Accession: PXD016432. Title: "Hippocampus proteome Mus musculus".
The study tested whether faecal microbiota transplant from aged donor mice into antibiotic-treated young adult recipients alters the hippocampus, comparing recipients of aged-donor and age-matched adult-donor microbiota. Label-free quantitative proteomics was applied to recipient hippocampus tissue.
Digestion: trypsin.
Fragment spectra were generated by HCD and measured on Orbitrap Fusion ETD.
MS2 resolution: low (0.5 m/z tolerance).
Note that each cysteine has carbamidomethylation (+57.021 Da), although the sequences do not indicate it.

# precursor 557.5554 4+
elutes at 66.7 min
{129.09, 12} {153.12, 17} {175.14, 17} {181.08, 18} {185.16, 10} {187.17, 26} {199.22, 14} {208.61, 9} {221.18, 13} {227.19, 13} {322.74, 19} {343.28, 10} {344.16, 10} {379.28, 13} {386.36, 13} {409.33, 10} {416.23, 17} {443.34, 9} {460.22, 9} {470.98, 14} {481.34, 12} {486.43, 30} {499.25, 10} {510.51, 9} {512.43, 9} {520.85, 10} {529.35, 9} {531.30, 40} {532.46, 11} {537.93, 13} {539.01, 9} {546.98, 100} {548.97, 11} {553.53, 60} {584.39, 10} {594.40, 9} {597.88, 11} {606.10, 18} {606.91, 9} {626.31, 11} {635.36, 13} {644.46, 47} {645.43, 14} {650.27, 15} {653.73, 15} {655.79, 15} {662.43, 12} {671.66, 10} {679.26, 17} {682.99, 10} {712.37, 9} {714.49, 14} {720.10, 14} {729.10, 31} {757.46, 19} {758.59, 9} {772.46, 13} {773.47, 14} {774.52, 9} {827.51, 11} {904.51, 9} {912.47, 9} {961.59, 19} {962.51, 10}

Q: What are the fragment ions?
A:
175.14	y1
416.23	y3
208.61	y3++
531.30	y4
644.46	y5
322.74	y5++
757.46	y6
904.51	y7
961.59	y8
481.34	y8++
537.93	y9++
594.40	y10++
181.08	b1
520.85	b9++
153.12	a1
662.43	b12++ or b6-H2O
532.46	y4 13C
645.43	y5 13C
758.59	y6 13C
962.51	y8 13C

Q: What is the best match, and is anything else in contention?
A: (carb)-HVGNKTECALLGFLLDLKR
Estimated probability: 85%